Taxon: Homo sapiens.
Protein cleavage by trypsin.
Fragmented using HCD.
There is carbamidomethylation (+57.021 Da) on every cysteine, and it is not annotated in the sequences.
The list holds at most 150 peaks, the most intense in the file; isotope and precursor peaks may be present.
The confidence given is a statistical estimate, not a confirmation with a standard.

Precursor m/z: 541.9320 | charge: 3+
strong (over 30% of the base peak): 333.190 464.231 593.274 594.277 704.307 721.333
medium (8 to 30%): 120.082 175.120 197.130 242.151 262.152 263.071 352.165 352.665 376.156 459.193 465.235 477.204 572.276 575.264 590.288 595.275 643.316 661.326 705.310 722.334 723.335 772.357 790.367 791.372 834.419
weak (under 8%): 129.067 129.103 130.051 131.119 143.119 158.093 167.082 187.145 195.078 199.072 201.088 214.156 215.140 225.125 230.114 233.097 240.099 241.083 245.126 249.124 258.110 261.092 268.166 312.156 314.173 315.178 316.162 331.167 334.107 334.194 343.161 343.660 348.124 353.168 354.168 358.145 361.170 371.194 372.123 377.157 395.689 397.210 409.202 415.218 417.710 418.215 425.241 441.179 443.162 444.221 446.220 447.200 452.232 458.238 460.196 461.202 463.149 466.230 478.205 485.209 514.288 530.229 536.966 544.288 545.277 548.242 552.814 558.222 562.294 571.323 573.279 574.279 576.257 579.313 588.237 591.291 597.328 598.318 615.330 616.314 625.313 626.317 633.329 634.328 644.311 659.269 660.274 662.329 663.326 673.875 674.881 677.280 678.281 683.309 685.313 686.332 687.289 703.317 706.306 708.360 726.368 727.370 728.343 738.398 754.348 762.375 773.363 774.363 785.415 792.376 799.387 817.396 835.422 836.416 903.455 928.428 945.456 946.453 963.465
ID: M(ox)DLTLAELQEMASR (99%)
Modifications: oxidation on M1 | Molecular formula: C66H114N18O25S2 | Source protein: Apoptosis-stimulating of p53 protein 2 (TP53BP2, Q13625) | Residues: 124-137 | Species: Homo sapiens | Neutral mass: 1622.774 Da
Fragment ions: 175.120 y1; 262.152 y2; 333.190 y3; 464.231 y4; 593.274 y5; 721.333 y6; 361.170 y6++; 834.419 y7; 417.710 y7++; 963.465 y8; 263.071 b2; 376.156 b3; 477.204 b4; 590.288 b5; 661.326 b6; 790.367 b7; 903.455 b8; 158.093 y1-NH3; 245.126 y2-NH3; 315.178 y3-H2O; 316.162 y3-NH3; 446.220 y4-H2O; 447.200 y4-NH3; 575.264 y5-H2O; 703.317 y6-H2O; 704.307 y6-NH3; 352.165 y6-H2O++; 817.396 y7-NH3; 409.202 y7-NH3++; 945.456 y8-H2O; 199.072 b2-CH4SO; 312.156 b3-CH4SO; 358.145 b3-H2O; 459.193 b4-H2O; 572.276 b5-H2O; 597.328 b6-CH4SO; 643.316 b6-H2O; 726.368 b7-CH4SO; 772.357 b7-H2O; 562.294 a5; 633.329 a6; 762.375 a7; 187.145 internal-LT-CO; 197.130 internal-LT-H2O; 201.088 internal-AE; 214.156 internal-LQ-CO; 215.140 internal-LT; 230.114 internal-QE-CO; 233.097 internal-EM-CO; 240.099 internal-QE-H2O; 242.151 internal-LQ; 258.110 internal-QE; 261.092 internal-EM; 314.173 internal-LAE; 371.194 internal-ELQ; 415.218 internal-TLAE; 334.194 y3 isotope; 352.665 y6-H2O++ isotope; 353.168 y6-H2O++ 2nd isotope; 377.157 b3 isotope; 418.215 y7++ isotope; 460.196 b4-H2O isotope; 461.202 b4-H2O 2nd isotope; 465.235 y4 isotope; 478.205 b4 isotope; 573.279 b5-H2O isotope; 591.291 b5 isotope; 594.277 y5 isotope; 595.275 y5 2nd isotope; 634.328 a6 isotope; 662.329 b6 isotope; 663.326 b6 2nd isotope; 705.310 y6-NH3 isotope; 722.334 y6 isotope; 723.335 y6 2nd isotope; 727.370 b7-CH4SO isotope; 773.363 b7-H2O isotope; 774.363 b7-H2O 2nd isotope; 791.372 b7 isotope; 792.376 b7 2nd isotope; 835.422 y7 isotope; 946.453 y8-H2O isotope